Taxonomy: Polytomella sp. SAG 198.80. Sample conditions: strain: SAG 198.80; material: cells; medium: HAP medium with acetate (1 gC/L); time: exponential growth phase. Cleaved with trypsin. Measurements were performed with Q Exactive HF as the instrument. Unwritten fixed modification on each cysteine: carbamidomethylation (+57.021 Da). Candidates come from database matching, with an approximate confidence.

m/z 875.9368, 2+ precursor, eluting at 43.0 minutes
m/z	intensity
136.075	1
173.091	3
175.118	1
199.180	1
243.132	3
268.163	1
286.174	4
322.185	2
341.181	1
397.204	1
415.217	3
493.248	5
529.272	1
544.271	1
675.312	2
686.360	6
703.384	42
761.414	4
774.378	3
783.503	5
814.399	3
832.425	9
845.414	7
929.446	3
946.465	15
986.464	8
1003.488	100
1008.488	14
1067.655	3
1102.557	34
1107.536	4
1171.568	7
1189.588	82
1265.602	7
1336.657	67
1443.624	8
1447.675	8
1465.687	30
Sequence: TALEFSVGNEPLGNFR, probability 99%
PTMs: none
Formula: C78H119N21O25
Matched intensity: 87%
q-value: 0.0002
From protein: GMP phosphodiesterase delta subunit domain-containing protein (PPAR00522_LOCUS244, A0A7S0UIK8)
Protein positions: 94-109
Measured neutral mass: 1749.859 Da
Order not shown by the fragments: T1-A2, P11-L12, G13-N14
Peak labels:
| m/z | ion |
|---|---|
| 175.118 | y1 +R |
| 322.185 | y2 +F |
| 493.248 | y4 +GN |
| 703.384 | y6 +PL |
| 832.425 | y7 +E |
| 946.465 | y8 +N |
| 1003.488 | y9 +G |
| 1102.557 | y10 +V |
| 1189.588 | y11 +S |
| 1336.657 | y12 +F |
| 1465.687 | y13 +E |
| 173.091 | b2 +TA |
| 286.174 | b3 +L |
| 415.217 | b4 +E |
| 686.360 | y6-NH3 |
| 929.446 | y8-NH3 |
| 986.464 | y9-NH3 |
| 1171.568 | y11-H2O |
| 1447.675 | y13-H2O |
| 268.163 | b3-H2O |
| 397.204 | b4-H2O |
| 544.271 | b5-H2O |
| 243.132 | internal-LE |
| 529.272 | internal-PLGNF |